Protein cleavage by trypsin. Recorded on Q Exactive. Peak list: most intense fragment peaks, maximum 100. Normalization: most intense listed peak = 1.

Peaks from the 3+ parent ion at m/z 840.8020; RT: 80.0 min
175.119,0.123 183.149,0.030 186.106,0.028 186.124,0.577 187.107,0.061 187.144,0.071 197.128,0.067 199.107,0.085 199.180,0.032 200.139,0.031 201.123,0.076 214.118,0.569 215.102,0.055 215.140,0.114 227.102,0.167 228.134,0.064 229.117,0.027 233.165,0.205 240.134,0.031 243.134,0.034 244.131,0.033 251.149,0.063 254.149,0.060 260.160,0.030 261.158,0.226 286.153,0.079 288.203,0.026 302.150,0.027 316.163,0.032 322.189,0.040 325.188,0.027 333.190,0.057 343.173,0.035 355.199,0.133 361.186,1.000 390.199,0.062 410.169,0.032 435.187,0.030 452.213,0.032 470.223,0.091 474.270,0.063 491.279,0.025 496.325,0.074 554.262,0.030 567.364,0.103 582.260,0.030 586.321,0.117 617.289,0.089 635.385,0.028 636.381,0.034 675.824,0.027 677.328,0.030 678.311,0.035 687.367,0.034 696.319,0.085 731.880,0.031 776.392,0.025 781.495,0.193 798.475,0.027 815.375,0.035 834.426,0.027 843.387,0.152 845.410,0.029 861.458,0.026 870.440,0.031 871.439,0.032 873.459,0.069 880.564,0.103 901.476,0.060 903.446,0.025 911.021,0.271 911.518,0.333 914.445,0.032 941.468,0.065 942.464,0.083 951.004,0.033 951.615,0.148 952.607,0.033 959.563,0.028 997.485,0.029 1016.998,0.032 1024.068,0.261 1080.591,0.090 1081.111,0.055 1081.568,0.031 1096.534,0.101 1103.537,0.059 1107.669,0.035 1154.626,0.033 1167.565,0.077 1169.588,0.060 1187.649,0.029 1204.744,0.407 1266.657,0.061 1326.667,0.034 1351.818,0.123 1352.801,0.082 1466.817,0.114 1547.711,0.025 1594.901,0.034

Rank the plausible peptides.
NVFIPEPEKDFPGVAVTIAHLVK, confident

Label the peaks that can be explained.
186.124 [a2] | 187.144 [int TI-CO] | 197.128 [int TI-H2O] | 199.107 [int PE-CO] | 201.123 [int VT] | 214.118 [b2] | 215.140 [int TI] | 227.102 [int PE] | 228.134 [int GVA] | 233.165 [int FI-CO] | 244.131 [int KD] | 251.149 [int HL] | 254.149 [int PGV] | 261.158 [int FI] | 302.150 [int FPG] | 322.189 [int IAH] | 325.188 [int PGVA] | 333.190 [a3] | 343.173 [b3-H2O] | 355.199 [int PEK] | 361.186 [b3] | 470.223 [int PEKD] | 474.270 [b4] | 496.325 [y4] | 567.364 [y5] | 696.319 [int PEPEKD] | 776.392 [b14-H2O 2+] | 781.495 [y7] | 861.458 [b16-H2O 2+] | 870.440 [b16 2+] | 880.564 [y8] | 911.021 [y17 2+] | 911.518 [y17 2+ 13C] | 951.615 [y9] | 1024.068 [y19 2+] | 1080.591 [y20 2+] | 1081.568 [b20 2+] | 1107.669 [y11] | 1169.588 [b10] | 1187.649 [b22 2+] | 1204.744 [y12] | 1351.818 [y13] | 1466.817 [y14] | 1594.901 [y15]

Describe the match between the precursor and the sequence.
Error in ppm: +2.1 (calculated m/z 840.8002).